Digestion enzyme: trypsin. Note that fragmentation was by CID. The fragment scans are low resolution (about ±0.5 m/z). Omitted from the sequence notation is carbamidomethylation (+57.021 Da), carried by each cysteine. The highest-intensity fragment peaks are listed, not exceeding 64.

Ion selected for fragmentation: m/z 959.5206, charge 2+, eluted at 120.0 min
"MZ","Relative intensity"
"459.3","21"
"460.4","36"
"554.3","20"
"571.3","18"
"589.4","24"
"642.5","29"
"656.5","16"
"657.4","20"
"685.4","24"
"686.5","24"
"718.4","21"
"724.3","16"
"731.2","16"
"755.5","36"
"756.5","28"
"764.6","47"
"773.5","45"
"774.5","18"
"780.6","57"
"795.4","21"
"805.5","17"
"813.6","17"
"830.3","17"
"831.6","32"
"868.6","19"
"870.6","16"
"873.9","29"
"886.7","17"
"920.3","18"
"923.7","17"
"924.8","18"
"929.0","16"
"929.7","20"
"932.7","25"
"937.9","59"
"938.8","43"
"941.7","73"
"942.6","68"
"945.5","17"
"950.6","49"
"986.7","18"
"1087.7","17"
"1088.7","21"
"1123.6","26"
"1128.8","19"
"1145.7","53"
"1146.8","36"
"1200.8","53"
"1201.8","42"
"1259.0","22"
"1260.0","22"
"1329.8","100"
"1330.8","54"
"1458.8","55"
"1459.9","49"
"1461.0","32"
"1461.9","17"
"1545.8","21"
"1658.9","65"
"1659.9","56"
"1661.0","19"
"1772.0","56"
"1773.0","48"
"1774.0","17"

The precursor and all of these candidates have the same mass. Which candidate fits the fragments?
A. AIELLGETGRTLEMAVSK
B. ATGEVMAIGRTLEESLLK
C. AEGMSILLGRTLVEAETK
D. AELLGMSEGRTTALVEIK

(B)
Matched fragment ions of the b and y series: 4 for A, 24 for B, 6 for C and 10 for D.

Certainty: 99%
Fragment matches: [(460.4, "y4+"), (718.4, "y6+ +EE"), (831.6, "y7+ +L"), (932.7, "y8+ +T"), (1088.7, "y9+ +R"), (1145.7, "y10+ +G"), (1329.8, "y12+ +AI"), (731.2, "y13++ +M"), (780.6, "y14++ +V"), (873.9, "y16++ +GE"), (773.5, "b8+"), (986.7, "b10+ +GR"), (1087.7, "b11+ +T"), (1200.8, "b12+ +L"), (1458.8, "b14+ +EE"), (1545.8, "b15+ +S"), (1658.9, "b16+ +L"), (1772.0, "b17+ +L"), (886.7, "b17++"), (813.6, "y7-H2O+"), (571.3, "b6-H2O+"), (642.5, "b7-H2O+"), (755.5, "b8-H2O+"), (589.4, "y5+ or b6+"), (656.5, "y12-H2O++ or b13-H2O++"), (950.6, "precursor-H2O++"), (774.5, "b8+ 13C"), (1146.8, "y10+ 13C"), (1201.8, "b12+ 13C"), (1330.8, "y12+ 13C"), (1459.9, "b14+ 13C"), (1659.9, "b16+ 13C"), (1773.0, "b17+ 13C")]